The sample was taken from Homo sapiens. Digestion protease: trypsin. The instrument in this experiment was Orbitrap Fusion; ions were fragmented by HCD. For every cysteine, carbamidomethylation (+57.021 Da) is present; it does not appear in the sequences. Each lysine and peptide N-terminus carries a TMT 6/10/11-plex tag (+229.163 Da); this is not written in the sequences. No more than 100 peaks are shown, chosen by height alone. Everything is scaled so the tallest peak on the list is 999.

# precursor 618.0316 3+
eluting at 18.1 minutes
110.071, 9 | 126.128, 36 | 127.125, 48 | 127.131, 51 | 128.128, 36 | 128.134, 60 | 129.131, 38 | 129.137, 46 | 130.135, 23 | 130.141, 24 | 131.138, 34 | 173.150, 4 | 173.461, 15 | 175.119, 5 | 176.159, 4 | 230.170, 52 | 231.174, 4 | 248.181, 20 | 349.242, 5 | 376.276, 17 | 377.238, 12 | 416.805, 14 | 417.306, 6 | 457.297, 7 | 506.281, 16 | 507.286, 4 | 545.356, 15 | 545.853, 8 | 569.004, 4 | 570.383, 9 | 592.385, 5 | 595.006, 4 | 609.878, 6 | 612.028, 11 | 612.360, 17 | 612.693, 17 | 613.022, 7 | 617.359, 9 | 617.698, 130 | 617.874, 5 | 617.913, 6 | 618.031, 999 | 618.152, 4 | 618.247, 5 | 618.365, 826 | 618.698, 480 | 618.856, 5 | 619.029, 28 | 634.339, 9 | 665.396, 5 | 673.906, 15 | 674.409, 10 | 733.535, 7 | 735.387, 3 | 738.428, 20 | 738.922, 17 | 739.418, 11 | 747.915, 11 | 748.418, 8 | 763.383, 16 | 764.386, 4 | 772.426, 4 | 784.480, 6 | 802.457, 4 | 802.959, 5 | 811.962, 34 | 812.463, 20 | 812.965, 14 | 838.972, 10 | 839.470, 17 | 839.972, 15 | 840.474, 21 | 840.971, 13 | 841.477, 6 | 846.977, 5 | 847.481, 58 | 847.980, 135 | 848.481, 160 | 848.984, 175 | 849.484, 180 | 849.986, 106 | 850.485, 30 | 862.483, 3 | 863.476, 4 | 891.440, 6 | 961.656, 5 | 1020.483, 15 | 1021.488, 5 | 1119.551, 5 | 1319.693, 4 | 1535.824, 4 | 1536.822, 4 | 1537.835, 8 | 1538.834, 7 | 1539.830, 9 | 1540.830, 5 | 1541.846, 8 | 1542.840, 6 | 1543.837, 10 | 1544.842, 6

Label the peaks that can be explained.
y(1) +K 376.276; y(2) +K 733.535; y(3)²⁺ +V 416.805; y(5)²⁺ +QE 545.356; y(6)²⁺ +E 609.878; y(7)²⁺ +Q 673.906; y(8)²⁺ +E 738.428; b(1) +F 377.238; b(2) +E 506.281; b(3) +Q 634.339; b(4) +E 763.383; b(5) +Q 891.440; b(6) +E 1020.483; b(7) +V 1119.551; y(7)-NH3²⁺ 665.396; a(1) 349.242; a(4) 735.387; parent-H2O³⁺ 612.028; parent-NH3³⁺ 612.360; parent³⁺ 618.031; cleaved tag 230.170; tag reporter 126.128; tag reporter 127.125; tag reporter 127.131; tag reporter 128.128; tag reporter 128.134; tag reporter 129.131; tag reporter 129.137; tag reporter 130.135; tag reporter 130.141; tag reporter 131.138; cleaved tag iso1 231.174; y(3)²⁺ iso1 417.306; b(2) iso1 507.286; y(5)²⁺ iso1 545.853; parent-NH3³⁺ iso1 612.693; parent-NH3³⁺ iso2 613.022; parent³⁺ iso1 618.365; parent³⁺ iso2 618.698; parent³⁺ iso3 619.029; y(7)²⁺ iso1 674.409; b(4) iso1 764.386; b(6) iso1 1021.488

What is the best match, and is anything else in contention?
FEQEQEVKK 0.99

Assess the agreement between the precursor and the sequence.
The calculated m/z is 618.0310, so the error is +1.0 ppm.